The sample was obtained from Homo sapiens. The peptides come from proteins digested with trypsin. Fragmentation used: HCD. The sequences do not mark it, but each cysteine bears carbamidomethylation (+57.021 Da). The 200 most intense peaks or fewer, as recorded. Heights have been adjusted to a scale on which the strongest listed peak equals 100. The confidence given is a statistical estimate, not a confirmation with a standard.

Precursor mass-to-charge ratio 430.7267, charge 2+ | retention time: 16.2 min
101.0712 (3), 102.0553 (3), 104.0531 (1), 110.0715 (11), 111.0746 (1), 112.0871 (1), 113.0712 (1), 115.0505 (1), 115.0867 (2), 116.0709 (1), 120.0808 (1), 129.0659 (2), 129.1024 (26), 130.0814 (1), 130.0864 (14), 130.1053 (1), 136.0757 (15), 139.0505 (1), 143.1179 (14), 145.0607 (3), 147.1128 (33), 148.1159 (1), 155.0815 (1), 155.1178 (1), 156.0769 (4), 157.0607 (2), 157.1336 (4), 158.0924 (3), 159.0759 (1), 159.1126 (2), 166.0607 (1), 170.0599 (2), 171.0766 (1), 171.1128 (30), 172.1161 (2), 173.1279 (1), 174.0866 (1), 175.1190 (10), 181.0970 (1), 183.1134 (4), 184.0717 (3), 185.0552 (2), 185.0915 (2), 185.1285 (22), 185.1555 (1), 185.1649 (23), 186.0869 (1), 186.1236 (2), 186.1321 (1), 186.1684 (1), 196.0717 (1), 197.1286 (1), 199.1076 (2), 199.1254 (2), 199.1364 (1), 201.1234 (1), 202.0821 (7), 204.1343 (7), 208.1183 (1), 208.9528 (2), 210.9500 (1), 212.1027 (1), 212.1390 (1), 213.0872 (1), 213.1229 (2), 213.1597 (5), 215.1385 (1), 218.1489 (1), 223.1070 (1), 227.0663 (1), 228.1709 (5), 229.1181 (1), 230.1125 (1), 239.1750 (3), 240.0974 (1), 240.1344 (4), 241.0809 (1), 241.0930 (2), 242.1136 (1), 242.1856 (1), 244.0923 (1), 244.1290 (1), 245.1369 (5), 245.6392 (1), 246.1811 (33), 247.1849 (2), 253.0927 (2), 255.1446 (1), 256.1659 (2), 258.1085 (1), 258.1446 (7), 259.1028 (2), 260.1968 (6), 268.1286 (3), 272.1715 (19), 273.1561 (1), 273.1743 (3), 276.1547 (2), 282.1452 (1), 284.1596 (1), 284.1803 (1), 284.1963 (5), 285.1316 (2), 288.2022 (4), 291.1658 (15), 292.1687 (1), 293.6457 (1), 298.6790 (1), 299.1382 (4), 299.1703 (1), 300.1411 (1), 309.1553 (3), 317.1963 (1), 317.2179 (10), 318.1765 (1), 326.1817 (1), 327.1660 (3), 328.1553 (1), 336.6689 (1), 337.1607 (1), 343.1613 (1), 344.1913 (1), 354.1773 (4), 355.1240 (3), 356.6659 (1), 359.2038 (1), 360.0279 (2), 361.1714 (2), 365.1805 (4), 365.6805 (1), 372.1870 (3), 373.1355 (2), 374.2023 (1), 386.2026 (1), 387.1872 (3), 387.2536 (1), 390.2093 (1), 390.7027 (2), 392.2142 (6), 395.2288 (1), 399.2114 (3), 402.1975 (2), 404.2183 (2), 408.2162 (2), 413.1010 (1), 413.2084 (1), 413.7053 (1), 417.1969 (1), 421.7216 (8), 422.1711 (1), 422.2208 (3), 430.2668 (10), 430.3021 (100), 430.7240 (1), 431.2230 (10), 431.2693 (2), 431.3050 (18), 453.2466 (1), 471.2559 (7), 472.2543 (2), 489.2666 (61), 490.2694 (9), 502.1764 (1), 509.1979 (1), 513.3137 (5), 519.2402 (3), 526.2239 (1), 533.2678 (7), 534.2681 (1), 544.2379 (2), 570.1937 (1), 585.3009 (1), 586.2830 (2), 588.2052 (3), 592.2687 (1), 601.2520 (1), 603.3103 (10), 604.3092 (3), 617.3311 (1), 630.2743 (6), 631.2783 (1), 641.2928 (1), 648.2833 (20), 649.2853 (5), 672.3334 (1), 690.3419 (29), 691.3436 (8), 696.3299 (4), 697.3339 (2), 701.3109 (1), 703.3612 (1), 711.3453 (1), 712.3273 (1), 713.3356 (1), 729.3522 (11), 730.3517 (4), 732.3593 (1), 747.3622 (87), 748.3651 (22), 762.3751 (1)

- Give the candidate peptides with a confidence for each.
  1. LGSNPTSGK, very high

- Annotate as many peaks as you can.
  129.10 -> y1-H2O; 130.09 -> y1-NH3; 130.11 -> y1-H2O isotope; 143.12 -> a2; 145.06 -> int. GS; 147.11 -> y1; 148.12 -> y1 isotope; 171.11 -> b2; 172.12 -> b2 isotope; 174.09 -> int. SN-CO; 181.10 -> int. PT-H2O; 184.07 -> int. SN-H2O; 186.12 -> y2-H2O; 199.11 -> int. PT; 202.08 -> int. SN; 204.13 -> y2; 212.10 -> int. NP; 240.13 -> b3-H2O; 241.09 -> int. GSN-H2O; 245.14 -> y5 2+; 245.64 -> y5 2+ isotope; 258.14 -> b3; 259.10 -> int. GSN; 273.16 -> y3-H2O; 291.17 -> y3; 292.17 -> y3 isotope; 293.65 -> y6-NH3 2+; 336.67 -> y7-H2O 2+; 337.16 -> y7-NH3 2+; 343.16 -> int. PTSG; 344.19 -> a4; 354.18 -> b4-H2O; 365.18 -> y8-H2O 2+; 365.68 -> y8-H2O 2+ isotope; 372.19 -> b4; 374.20 -> y4-H2O; 392.21 -> y4; 421.72 -> p-H2O 2+; 422.22 -> p-H2O 2+ isotope; 430.72 -> p 2+; 471.26 -> y5-H2O; 489.27 -> y5; 490.27 -> y5 isotope; 585.30 -> y6-H2O; 586.28 -> y6-NH3; 603.31 -> y6; 604.31 -> y6 isotope; 672.33 -> y7-H2O; 690.34 -> y7; 691.34 -> y7 isotope; 696.33 -> b8-H2O; 697.33 -> b8-H2O isotope; 729.35 -> y8-H2O; 730.35 -> y8-H2O isotope; 747.36 -> y8; 748.37 -> y8 isotope

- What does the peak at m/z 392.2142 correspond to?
  m/z 392.2142 represents y4, namely the last 4 residues (TSGK), charge 1+.

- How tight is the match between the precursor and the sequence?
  -1.3 ppm, based on a calculated m/z of 430.7272.

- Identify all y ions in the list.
  y1, y2, y3, y4, y5, y6, y7 and y8.